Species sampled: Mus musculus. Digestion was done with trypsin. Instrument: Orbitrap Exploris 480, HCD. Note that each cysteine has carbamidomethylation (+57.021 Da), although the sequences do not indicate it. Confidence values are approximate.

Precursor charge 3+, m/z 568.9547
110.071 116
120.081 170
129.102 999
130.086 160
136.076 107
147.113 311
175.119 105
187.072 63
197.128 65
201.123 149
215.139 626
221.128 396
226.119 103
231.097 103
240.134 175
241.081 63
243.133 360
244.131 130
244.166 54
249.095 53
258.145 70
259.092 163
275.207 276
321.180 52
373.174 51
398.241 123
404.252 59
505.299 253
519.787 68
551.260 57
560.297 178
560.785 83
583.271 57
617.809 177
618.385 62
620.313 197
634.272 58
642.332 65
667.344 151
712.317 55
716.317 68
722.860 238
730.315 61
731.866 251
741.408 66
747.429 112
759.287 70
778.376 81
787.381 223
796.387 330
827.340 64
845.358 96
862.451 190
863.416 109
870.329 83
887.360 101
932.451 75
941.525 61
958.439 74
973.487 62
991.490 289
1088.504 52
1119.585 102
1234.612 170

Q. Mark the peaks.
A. 147.113 is y1; 275.207 is y2; 404.252 is y3; 505.299 is y4; 618.385 is y5; 747.429 is y6; 862.451 is y7; 991.490 is y8; 1119.585 is y9; 560.297 is y9²⁺; 1234.612 is y10; 617.809 is y10²⁺; 667.344 is y11²⁺; 731.866 is y12²⁺; 796.387 is y13²⁺; 243.133 is b2; 958.439 is b8; 129.102 is y1-H2O; 130.086 is y1-NH3; 973.487 is y8-H2O; 722.860 is y12-H2O²⁺; 787.381 is y13-H2O²⁺; 215.139 is a2; 231.097 is TE internal; 240.134 is KE-H2O internal; 241.081 is EE-H2O internal; 244.131 is DK internal; 258.145 is KE internal; 259.092 is EE internal; 373.174 is DKE internal

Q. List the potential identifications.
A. IEEVDKEDEITEKK
Estimated probability: 99%

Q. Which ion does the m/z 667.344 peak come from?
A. That peak, m/z 667.344, is y11²⁺: the last 11 residues (VDKEDEITEKK), charge 2+.

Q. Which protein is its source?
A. Nucleolar protein 58 (Nop58, Q6DFW4), residues 445 to 458.